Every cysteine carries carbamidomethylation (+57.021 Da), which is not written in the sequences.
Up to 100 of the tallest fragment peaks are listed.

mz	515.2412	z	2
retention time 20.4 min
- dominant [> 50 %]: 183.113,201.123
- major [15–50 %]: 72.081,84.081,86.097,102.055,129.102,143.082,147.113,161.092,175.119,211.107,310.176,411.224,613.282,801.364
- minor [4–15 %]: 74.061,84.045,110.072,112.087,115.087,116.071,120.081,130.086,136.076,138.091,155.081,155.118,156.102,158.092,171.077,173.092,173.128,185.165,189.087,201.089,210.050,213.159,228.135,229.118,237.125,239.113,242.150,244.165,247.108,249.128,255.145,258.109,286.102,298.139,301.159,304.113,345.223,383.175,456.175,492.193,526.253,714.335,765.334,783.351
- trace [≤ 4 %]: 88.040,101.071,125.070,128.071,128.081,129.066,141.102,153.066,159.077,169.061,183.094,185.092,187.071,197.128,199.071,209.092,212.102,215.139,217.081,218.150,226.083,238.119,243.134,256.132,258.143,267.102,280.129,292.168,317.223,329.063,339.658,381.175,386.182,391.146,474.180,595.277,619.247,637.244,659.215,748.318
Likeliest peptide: EVSTSDTYK
Probability correct: 99%
Mods: none
Formula: C43H68N10O19
Monoisotopic mass: 1028.4662 Da
Intensity explained: 55%
Protein: Activator of Hsp90 ATPase AHSA1-like N-terminal domain-containing protein (ahsa-1, Q93168)
Protein's organism: Caenorhabditis elegans
Measured neutral mass: 1028.468 Da
What each peak is:
147.113	y1+ +K
310.176	y2+ +Y
411.224	y3+ +T
526.253	y4+ +D
613.282	y5+ +S
714.335	y6+ +T
801.364	y7+ +S
229.118	b2+ +EV
129.102	y1-H2O+
130.086	y1-NH3+
292.168	y2-H2O+
595.277	y5-H2O+
783.351	y7-H2O+
211.107	b2-H2O+
298.139	b3-H2O+
102.055	a1+
201.123	a2+
161.092	internal-ST-CO
171.077	internal-ST-H2O
189.087	internal-ST
199.071	internal-DT-H2O
217.081	internal-DT
286.102	internal-TSD-H2O
304.113	internal-TSD
391.146	internal-STSD
72.081	V immonium
74.061	T immonium
84.045	E-H2O immonium
84.081	K-NH3 immonium
88.040	D immonium
136.076	Y immonium

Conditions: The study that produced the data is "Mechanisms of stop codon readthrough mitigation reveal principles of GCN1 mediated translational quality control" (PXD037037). Species listed for the study: Caenorhabditis elegans and Homo sapiens. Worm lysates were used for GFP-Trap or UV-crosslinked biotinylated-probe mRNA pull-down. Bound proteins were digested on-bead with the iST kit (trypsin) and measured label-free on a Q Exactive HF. The protein sample was treated with trypsin for digestion. Instrument: Q Exactive HF, HCD.